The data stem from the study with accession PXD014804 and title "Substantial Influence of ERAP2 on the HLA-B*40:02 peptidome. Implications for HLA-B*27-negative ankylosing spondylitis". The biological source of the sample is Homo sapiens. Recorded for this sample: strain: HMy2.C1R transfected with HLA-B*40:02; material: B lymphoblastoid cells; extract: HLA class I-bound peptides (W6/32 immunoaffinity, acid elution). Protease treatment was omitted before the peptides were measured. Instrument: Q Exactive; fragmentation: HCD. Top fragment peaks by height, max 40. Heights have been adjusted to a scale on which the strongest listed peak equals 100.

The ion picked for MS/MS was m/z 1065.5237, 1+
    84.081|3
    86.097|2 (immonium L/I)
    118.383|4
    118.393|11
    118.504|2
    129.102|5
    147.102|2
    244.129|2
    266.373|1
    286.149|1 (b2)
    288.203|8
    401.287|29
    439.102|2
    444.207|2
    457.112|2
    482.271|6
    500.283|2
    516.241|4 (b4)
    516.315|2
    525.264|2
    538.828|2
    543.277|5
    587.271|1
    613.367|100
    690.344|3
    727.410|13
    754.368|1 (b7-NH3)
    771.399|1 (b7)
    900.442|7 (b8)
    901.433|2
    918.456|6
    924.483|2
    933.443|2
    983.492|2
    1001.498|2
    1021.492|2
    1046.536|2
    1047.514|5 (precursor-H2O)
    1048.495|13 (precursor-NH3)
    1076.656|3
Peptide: RETEAALEF (good, 90%)
Molecular formula: C46H72N12O17; Calculated mass: 1064.5138 Da; Protein: Glucose-induced degradation protein 8 homolog (GID8, Q9NWU2); Neutral mass: 1064.516 Da